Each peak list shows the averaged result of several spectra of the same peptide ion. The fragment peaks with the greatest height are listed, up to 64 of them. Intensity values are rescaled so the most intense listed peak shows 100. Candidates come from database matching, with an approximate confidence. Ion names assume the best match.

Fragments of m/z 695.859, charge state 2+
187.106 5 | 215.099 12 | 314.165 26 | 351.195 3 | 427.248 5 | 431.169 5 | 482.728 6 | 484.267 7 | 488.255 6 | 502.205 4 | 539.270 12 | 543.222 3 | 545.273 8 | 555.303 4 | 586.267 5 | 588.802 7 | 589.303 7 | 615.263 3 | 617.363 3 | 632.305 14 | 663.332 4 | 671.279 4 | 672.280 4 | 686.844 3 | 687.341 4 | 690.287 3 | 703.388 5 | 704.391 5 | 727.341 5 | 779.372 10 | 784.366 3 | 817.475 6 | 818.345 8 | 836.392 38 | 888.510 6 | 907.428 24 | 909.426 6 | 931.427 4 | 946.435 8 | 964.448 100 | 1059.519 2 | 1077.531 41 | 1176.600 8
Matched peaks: 351.195: y3 | 488.255: y4 | 545.273: y5 | 632.305: y6 | 779.372: y7 | 836.392: y8 | 907.428: y9 | 964.448: y10 | 482.728: y10^2+ | 1077.531: y11 | 539.270: y11^2+ | 1176.600: y12 | 588.802: y12^2+ | 215.099: b2 | 314.165: b3 | 427.248: b4 | 484.267: b5 | 555.303: b6 | 946.435: y10-H2O | 1059.519: y11-H2O | 187.106: a2 | 686.844: parent-H2O^2+ | 687.341: parent-NH3^2+ | 589.303: y12^2+ isotope
Best candidate: DVVIGAGFSGHGFK
Probability: 0.99
Mods: none | Chemical formula: C64H95N17O18 | Monoisotopic mass: 1389.7041 Da | Intensity explained: 81% | Cleavages seen: 10 of 13 | Stretches of unproven order: D1-V2, G12-K14

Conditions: Origin (species): Zea mays. Acquired with CID fragmentation.